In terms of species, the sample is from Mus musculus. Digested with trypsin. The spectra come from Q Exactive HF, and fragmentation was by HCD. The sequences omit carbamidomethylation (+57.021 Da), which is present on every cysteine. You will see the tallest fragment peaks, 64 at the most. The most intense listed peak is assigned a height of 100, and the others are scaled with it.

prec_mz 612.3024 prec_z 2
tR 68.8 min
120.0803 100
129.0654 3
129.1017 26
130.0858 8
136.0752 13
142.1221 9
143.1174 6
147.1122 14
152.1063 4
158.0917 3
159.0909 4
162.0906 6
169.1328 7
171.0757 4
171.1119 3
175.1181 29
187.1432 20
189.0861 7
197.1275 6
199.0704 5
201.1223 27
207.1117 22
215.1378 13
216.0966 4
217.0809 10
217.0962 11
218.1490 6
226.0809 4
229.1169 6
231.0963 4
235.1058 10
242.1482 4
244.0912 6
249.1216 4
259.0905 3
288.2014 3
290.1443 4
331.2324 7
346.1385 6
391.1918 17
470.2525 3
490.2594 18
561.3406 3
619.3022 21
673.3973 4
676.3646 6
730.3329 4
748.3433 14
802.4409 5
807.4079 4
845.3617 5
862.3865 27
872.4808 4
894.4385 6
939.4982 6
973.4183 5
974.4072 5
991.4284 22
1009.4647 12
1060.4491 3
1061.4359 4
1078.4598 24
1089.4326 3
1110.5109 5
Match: LTDSMDMVLAK - very high
Modifications: none
Precursor mass error: -2.9 ppm
Explained intensity: 25%
Bonds covered: 9 of 10
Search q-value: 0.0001
Protein: Nebulin (Neb, A0A571BF58)
Protein positions: 2211-2221
Taxon: Mus musculus
Neutral mass: 1222.590 Da
Residues whose order the peaks leave open: M7-V8
Assignments:
120.0803 100 (?)
129.0654 3 (?)
129.1017 26 (y1-H2O)
130.0858 8 (y1-NH3)
136.0752 13 (?)
142.1221 9 (?)
143.1174 6 (?)
147.1122 14 (y1)
152.1063 4 (?)
158.0917 3 (?)
159.0909 4 (?)
162.0906 6 (?)
169.1328 7 (?)
171.0757 4 (?)
171.1119 3 (?)
175.1181 29 (?)
187.1432 20 (a2)
189.0861 7 (?)
197.1275 6 (b2-H2O)
199.0704 5 (?)
201.1223 27 (y2-NH3)
207.1117 22 (?)
215.1378 13 (b2)
216.0966 4 (?)
217.0809 10 (?)
217.0962 11 (?)
218.1490 6 (y2)
226.0809 4 (?)
229.1169 6 (?)
231.0963 4 (?)
235.1058 10 (?)
242.1482 4 (?)
244.0912 6 (?)
249.1216 4 (?)
259.0905 3 (?)
288.2014 3 (?)
290.1443 4 (?)
331.2324 7 (y3)
346.1385 6 (internal-DMV)
391.1918 17 (?)
470.2525 3 (?)
490.2594 18 (?)
561.3406 3 (y5)
619.3022 21 (?)
673.3973 4 (?)
676.3646 6 (y6)
730.3329 4 (?)
748.3433 14 (?)
802.4409 5 (?)
807.4079 4 (y7)
845.3617 5 (?)
862.3865 27 (?)
872.4808 4 (?)
894.4385 6 (y8)
939.4982 6 (?)
973.4183 5 (?)
974.4072 5 (?)
991.4284 22 (?)
1009.4647 12 (y9)
1060.4491 3 (?)
1061.4359 4 (?)
1078.4598 24 (?)
1089.4326 3 (?)
1110.5109 5 (y10)